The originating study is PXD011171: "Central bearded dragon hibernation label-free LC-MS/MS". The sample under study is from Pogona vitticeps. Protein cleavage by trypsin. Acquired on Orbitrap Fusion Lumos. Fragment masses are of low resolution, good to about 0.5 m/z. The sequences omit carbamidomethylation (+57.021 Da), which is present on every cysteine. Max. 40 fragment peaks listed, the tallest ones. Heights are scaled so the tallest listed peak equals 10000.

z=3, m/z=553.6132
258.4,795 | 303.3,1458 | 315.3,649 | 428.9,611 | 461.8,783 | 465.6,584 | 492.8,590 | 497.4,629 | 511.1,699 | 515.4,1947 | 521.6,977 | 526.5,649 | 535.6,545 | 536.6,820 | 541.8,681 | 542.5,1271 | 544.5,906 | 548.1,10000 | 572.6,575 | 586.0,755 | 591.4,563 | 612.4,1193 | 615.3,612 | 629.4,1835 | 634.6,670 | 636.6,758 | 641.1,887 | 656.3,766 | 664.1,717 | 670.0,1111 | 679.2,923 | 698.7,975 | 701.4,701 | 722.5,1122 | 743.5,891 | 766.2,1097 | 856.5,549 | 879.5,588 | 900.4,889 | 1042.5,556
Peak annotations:
303.3	y2 +KR
515.4	y4 +PD
258.4	y4 2+
629.4	y5 +N
315.3	y5 2+
856.5	y8 +GGI
428.9	y8 2+
1042.5	y10 +GE
586.0	y11 2+ +K
722.5	y13 2+ +SW
766.2	y14 2+ +S
511.1	y14 3+
497.4	y4-H2O
656.3	b6-H2O
900.4	b9-NH3
612.4	y5-NH3 or b12-H2O 2+
670.0	b13-H2O 2+ or y12-H2O 2+
679.2	y12 2+ or b13 2+
548.1	p-H2O 3+
Leading candidate: QSSWKGEGGINPDKR (very high)
Mods: none | Monoisotopic mass: 1657.8172 Da | Precursor error: +0.3 ppm | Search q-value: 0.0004 | Organism: Pogona vitticeps | Measured neutral mass: 1657.818 Da | Residues the ladder does not order: S3-W4, G6-E7, G8-I10, P12-D13, K14-R15